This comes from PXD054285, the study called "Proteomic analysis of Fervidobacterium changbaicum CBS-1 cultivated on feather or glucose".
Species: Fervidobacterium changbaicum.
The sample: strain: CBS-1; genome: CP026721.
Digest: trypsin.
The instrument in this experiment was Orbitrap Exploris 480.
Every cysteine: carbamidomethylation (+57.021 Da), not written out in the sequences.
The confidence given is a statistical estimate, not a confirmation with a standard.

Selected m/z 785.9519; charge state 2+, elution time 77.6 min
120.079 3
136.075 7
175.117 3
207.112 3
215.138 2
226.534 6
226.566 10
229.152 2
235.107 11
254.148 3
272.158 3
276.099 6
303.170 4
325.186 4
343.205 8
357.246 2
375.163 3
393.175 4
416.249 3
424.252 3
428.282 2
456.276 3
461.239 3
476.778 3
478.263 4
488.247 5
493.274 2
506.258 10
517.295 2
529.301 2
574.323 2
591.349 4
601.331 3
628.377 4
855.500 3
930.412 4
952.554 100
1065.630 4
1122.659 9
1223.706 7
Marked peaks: 175.117 y1 +R | 343.205 y3 +PA | 529.301 y5 +SV | 628.377 y6 +V | 855.500 y9 +AGV | 952.554 y10 +P | 476.778 y10++ | 1065.630 y11 +I | 1122.659 y12 +G | 1223.706 y13 +T | 235.107 b2 +YA | 506.258 b5 +LTG | 488.247 b5-H2O | 601.331 b6-H2O | 207.112 a2 | 478.263 a5 | 215.138 internal LT | 254.148 internal LTG-H2O | 272.158 internal LTG | 325.186 internal PAGV | 424.252 internal PAGVV | 136.075 imm. Y
Interpretation: YALTGIPAGVVSVPAR - very strong
Modified residues: none | Theoretical neutral mass: 1569.8879 Da | Bonds covered: 10 of 15 | From protein: M42 family peptidase (CBS1_04250, A0ABX5QRI4) | Residues: 290-305 | Neutral mass: 1569.889 Da